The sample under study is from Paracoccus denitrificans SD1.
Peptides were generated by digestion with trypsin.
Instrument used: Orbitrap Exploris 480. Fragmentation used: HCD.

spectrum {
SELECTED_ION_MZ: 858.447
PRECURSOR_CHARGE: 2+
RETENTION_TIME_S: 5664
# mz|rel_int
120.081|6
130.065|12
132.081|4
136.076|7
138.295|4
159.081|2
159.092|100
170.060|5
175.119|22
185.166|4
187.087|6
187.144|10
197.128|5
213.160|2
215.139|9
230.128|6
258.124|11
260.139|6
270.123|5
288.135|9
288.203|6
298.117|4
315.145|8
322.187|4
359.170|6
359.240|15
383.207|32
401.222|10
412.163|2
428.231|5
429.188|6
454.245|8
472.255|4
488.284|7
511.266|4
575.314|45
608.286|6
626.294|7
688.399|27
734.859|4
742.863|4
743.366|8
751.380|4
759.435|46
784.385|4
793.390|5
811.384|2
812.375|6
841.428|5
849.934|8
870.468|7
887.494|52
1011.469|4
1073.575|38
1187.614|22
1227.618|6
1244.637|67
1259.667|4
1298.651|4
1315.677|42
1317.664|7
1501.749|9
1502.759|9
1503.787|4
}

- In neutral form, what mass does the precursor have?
  The expression (m/z − 1.00728) × 2 evaluates to 1714.879 Da.

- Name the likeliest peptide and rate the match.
  LTWAGNWQAISEAIR
Reliability: firm, 99%

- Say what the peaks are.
  y1 (175.119) | y2 (288.203) | y3 (359.240) | y4 (488.284) | y5 (575.314) | y6 (688.399) | y7 (759.435) | y8 (887.494) | y9 (1073.575) | y10 (1187.614) | y11 (1244.637) | y12 (1315.677) | y13 (1501.749) | y13^2+ (751.380) | b2 (215.139) | b3 (401.222) | b4 (472.255) | y8-17 (870.468) | y11-17 (1227.618) | y12-17 (1298.651) | y13-17^2+ (742.863) | y14-17^2+ (793.390) | b2-18 (197.128) | b3-18 (383.207) | b4-18 (454.245) | b5-18 (511.266) | b6-17 (626.294) | b7-18 (811.384) | b7-17 (812.375) | b9-17 (1011.469) | a2 (187.144) | parent-17^2+ (849.934) | int WA-28 (230.128) | int WA (258.124) | int TW-28 (260.139) | int TW-18 (270.123) | int TW (288.135) | int WQ (315.145) | int TWA (359.170) | int NWQ (429.188) | immonium W (159.092) | y13-17^2+ isotope (743.366) | y13 isotope (1502.759)

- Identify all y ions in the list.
  y1, y2, y3, y4, y5, y6, y7, y8, y9, y10, y11, y12 and y13.

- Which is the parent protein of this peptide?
  Transcriptional regulator, GntR family (Pden_4995, A1BC11), residues 202 to 216.

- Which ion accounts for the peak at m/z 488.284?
  That peak, m/z 488.284, is y4: the last 4 residues (EAIR), charge 1+.

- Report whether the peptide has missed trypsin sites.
  Count: 0.